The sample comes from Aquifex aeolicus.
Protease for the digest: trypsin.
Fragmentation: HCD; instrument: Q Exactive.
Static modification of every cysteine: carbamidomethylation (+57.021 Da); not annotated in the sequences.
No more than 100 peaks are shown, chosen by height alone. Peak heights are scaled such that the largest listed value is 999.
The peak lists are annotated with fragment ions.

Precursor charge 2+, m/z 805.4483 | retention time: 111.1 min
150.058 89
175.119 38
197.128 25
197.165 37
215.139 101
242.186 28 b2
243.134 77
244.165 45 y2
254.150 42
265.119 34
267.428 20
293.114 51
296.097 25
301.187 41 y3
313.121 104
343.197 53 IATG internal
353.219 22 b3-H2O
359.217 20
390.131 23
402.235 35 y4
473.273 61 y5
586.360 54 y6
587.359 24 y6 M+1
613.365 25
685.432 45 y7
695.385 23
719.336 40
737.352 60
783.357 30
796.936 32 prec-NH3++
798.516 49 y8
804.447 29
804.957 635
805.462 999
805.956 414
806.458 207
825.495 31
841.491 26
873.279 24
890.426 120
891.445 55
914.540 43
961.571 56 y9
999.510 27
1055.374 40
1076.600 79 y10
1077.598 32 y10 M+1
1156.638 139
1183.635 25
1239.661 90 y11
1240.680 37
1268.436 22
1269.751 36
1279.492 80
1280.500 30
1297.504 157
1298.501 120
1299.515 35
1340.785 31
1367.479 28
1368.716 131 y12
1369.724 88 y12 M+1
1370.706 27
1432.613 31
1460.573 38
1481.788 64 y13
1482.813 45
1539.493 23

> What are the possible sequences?
KIEYDYLVIATGPK (99%)

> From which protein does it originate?
Sulfide-quinone reductase (sqr, O67931), residues 95 to 108.

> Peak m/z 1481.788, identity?
The peak at m/z 1481.788 comes from y13, that is, the last 13 residues (IEYDYLVIATGPK), charge 1+.

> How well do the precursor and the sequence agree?
We calculate m/z 805.4454, so the error is +3.6 ppm.